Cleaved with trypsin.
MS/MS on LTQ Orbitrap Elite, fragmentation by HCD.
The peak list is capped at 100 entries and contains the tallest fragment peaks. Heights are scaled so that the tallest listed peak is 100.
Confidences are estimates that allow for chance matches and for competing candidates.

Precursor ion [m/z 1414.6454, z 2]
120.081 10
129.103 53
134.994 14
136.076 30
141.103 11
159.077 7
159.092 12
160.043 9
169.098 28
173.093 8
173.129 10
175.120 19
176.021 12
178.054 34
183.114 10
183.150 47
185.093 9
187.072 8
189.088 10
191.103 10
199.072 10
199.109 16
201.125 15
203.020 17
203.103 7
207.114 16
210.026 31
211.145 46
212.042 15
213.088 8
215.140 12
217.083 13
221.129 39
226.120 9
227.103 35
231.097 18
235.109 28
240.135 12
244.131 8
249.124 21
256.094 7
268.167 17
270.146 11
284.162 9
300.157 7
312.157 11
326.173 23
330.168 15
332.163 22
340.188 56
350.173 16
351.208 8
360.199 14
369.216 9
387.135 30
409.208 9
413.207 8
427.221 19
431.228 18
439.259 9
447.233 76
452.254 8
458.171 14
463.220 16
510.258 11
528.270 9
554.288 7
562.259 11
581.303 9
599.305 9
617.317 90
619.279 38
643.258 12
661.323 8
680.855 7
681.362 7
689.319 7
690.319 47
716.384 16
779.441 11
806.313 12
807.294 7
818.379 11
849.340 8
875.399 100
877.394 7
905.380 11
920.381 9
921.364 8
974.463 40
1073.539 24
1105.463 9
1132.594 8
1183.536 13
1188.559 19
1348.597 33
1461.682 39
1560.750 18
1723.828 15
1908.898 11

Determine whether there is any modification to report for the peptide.
Yes, the peptide is modified: carbamidomethylation on C7 and carbamidomethylation on C14.

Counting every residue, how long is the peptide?
Residues: 26.

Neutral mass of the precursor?
(m/z − 1.00728) × 2 = 2827.276 Da.

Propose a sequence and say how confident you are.
1. YALDPEC[Carbamidomethyl]AGQYVLC[Carbamidomethyl]DVVGQAGDSGQR [99%]

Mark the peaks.
175.120	y1
360.199	y3
447.233	y4
562.259	y5
619.279	y6
690.319	y7
818.379	y8
875.399	y9
974.463	y10
1073.539	y11
1188.559	y12
1348.597	y13
1461.682	y14
1560.750	y15
1723.828	y16
1908.898	y18
1183.536	y22^2+
235.109	b2
463.220	b4
689.319	b6
849.340	b7
920.381	b8
1105.463	b10
207.114	a2
661.323	a6
300.157	internal ALD
326.173	internal LDP
387.135	internal PEC[Carbamidomethyl]
458.171	internal PEC[Carbamidomethyl]A
643.258	internal PEC[Carbamidomethyl]AGQ
136.076	immonium Y

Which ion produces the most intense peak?
m/z: 875.399 | Ion: y9 | Description: the last 9 residues (GQAGDSGQR), charge 1+

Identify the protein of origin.
Ras-associating and dilute domain-containing protein (Radil, Q69Z89), residues 129 to 154.

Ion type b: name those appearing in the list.
b2, b4, b6, b7, b8 and b10.

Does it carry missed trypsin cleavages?
None were missed.